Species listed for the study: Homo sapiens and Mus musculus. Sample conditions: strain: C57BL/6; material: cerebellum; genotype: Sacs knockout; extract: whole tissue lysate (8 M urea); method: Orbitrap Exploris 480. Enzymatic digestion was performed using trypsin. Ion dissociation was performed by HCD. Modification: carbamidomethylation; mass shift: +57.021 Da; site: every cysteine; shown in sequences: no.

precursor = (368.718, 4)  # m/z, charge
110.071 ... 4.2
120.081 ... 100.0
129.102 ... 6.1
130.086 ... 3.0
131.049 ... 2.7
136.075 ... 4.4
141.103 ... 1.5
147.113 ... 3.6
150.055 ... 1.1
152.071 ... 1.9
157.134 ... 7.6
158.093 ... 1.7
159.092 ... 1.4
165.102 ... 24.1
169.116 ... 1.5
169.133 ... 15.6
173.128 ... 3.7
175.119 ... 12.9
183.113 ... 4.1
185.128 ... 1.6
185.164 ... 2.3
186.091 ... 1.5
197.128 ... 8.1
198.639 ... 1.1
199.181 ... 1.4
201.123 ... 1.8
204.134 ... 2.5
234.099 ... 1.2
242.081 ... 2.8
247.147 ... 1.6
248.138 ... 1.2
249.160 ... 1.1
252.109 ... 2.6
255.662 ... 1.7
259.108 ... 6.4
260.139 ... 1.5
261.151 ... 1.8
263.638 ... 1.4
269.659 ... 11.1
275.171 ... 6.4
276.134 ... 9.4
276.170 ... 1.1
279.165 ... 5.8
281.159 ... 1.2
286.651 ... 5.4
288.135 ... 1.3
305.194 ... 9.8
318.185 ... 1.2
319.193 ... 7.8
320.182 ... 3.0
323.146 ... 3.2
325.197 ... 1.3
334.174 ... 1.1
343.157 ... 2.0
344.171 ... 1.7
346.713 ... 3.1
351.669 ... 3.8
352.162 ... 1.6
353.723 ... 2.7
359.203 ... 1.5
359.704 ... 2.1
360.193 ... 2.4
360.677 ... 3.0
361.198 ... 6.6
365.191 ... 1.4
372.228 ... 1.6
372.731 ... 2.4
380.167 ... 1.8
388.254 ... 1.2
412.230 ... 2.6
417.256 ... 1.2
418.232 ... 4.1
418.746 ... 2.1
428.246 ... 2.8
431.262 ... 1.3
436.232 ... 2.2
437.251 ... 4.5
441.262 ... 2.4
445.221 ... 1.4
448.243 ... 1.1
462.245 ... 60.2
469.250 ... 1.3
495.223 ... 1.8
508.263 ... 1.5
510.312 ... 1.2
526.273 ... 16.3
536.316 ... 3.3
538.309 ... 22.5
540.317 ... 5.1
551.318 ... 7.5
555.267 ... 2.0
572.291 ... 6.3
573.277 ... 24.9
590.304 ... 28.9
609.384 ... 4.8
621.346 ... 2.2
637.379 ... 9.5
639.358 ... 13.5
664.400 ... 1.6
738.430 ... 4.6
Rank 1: PARVNVPVIGGHAGK (prob. 99%)
Modified residues: none; Bonds covered: 11 of 14; Observed mass: 1470.843 Da; Cleavage: one end was not made by the enzyme; Order taken from the database: P1-R3, V4-N5
Ions assigned: y1 = 147.113 | y2 = 204.134 | y3 = 275.171 | y4 = 412.230 | y5 = 469.250 | y6 = 526.273 | y6 2+ = 263.638 | y7 = 639.358 | y7 2+ = 320.182 | y8 = 738.430 | y9 3+ = 279.165 | b3 = 325.197 | b5 = 538.309 | b5 2+ = 269.659 | b6 = 637.379 | b6 2+ = 319.193 | b8 2+ = 417.256 | y1-H2O = 129.102 | y1-NH3 = 130.086 | b7-NH3 2+ = 359.203 | a2 = 141.103 | a5 = 510.312 | a6 = 609.384 | int(GGH) = 252.109 | int(GGHA) = 323.146 | int(IGGH) = 365.191 | imm H = 110.071